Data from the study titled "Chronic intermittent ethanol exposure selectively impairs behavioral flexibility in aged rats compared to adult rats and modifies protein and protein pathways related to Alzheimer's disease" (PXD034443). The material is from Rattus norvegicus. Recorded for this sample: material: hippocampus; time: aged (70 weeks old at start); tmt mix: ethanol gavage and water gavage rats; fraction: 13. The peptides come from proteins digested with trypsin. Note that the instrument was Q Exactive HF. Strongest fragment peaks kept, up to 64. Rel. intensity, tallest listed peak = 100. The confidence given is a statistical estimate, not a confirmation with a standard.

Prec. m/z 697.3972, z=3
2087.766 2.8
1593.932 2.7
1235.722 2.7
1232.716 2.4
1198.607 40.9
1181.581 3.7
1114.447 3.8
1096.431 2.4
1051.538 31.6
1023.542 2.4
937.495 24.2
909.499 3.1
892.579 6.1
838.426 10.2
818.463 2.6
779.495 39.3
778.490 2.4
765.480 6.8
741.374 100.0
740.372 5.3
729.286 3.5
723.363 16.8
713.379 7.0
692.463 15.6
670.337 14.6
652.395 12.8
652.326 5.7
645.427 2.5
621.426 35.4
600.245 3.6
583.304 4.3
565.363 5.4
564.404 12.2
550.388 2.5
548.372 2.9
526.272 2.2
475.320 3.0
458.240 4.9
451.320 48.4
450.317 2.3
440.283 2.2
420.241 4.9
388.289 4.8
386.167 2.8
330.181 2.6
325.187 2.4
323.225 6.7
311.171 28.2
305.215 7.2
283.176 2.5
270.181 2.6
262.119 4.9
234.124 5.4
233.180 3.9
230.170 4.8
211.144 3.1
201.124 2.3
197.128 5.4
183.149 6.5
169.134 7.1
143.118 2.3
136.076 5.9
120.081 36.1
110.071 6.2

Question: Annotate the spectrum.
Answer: 451.32: y1, 564.40: y2, 621.43: y3, 692.46: y4, 779.50: y5, 892.58: y6, 420.24: b1, 583.30: b2, 670.34: b3, 741.37: b4, 838.43: b5, 937.50: b6, 1051.54: b7, 1198.61: b8, 1235.72: y9-NH3, 652.33: b3-H2O, 723.36: b4-H2O, 1181.58: b8-NH3, 713.38: a4, 909.50: a6, 1023.54: a7, 169.13: int. PV-CO, 197.13: int. PV, 201.12: int. IS, 234.12: int. NF-CO, 262.12: int. NF, 311.17: int. PVN, 458.24: int. PVNF, 120.08: imm F, 136.08: imm Y, 305.22: intact tag

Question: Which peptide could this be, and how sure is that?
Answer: (tmtpro)-DYSAPVNFISAGLK(tmtpro)
P(correct): 0.99